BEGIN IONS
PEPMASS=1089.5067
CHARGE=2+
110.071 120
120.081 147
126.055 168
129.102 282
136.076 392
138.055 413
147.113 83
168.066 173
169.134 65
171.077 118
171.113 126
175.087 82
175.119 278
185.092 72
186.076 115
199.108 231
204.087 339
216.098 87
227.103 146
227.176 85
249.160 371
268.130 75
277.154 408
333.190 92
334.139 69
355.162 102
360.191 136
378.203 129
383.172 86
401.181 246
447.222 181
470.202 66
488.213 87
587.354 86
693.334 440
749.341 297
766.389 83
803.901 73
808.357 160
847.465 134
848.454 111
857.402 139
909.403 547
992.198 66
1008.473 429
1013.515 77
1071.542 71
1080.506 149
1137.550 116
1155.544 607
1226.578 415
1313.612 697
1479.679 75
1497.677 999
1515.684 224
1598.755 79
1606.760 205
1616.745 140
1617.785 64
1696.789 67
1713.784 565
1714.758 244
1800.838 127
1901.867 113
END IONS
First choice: IYTSPTW[+15.9949]SAFVTDSSWSAR, probability 90%
Modified residues: oxidation on W7
Formula: C99H140N24O32
Monoisotopic mass: 2177.0065 Da
Precursor error: -3.5 ppm
Bonds covered: 14 of 18
Organism: Homo sapiens
Precursor neutral mass: 2176.999 Da
Fragment ions: 120.08 [immonium F]; 136.08 [immonium Y]; 171.11 [int(PT-CO)]; 175.12 [y1]; 185.09 [int(SP)]; 199.11 [int(PT)]; 249.16 [a2]; 277.15 [b2]; 333.19 [y3]; 360.19 [b3-H2O]; 378.20 [b3]; 383.17 [int(PTW[+15.9949]-H2O)]; 401.18 [int(PTW[+15.9949])]; 447.22 [b4-H2O]; 488.21 [int(SPTW[+15.9949])]; 693.33 [y6]; 749.34 [y13-H2O++]; 808.36 [y7]; 857.40 [y15++]; 909.40 [y8]; 1008.47 [y9]; 1080.51 [prec-H2O++]; 1155.54 [y10]; 1226.58 [y11]; 1313.61 [y12]; 1497.68 [y13-H2O]; 1515.68 [y13]; 1616.75 [y14]; 1713.78 [y15]; 1800.84 [y16]; 1901.87 [y17]

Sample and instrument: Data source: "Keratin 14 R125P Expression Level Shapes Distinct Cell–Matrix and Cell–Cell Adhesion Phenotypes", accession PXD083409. The sample comes from Homo sapiens. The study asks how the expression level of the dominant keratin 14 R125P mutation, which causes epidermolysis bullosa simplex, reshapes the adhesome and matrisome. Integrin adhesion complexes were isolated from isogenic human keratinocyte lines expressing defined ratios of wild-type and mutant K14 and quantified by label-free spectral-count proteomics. Recorded for this sample: material: integrin adhesion complexes from keratinocytes; time: 72 h culture; extract: DTBP-crosslinked integrin adhesion complex isolation, in-gel trypsin digestion. For digestion, trypsin was used. What were the spectra measured on? Q Exactive HF.